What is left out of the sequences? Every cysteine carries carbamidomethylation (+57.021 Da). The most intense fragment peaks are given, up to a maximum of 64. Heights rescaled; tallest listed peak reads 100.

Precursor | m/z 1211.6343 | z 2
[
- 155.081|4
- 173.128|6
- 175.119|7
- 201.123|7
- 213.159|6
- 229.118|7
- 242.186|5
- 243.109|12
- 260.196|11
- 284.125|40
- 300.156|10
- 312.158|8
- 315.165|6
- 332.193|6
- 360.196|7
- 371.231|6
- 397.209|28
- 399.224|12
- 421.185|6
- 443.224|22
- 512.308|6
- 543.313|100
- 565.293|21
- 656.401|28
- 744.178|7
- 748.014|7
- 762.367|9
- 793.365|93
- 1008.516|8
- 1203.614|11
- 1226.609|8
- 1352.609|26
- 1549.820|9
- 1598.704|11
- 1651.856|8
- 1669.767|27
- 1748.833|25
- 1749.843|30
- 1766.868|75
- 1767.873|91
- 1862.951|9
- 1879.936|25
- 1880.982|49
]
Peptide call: SLNQVGQFTAQIQTLDIPGEIK and a sodium ion in place of a proton (+21.982 Da), position not fixed by the fragments (0.40) / other (0.60)
Ion assignments: 260.196 y2 | 543.313 y5 | 656.401 y6 | 1880.982 y17 | 201.123 b2 | 315.165 b3 | 443.224 b4 | 1766.868 b16 | 1879.936 b17 | 242.186 y2-H2O | 371.231 y3-H2O | 1749.843 b16-NH3 | 173.128 a2 | 155.081 internal PG | 243.109 internal NQ | 284.125 internal PGE | 300.156 internal GEI | 397.209 internal IPGE | 1767.873 b16 M+1

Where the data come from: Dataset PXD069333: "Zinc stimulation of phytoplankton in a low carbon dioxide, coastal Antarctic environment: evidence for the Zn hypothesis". Recorded for this sample: organism: marine phytoplankton community (marine metagenome); material: seawater particulate biomass on GFF filter; setting: coastal Antarctic surface ocean, shipboard incubation; treatment: unamended control. The protein sample was treated with trypsin for digestion. The measurements were made on Orbitrap Fusion.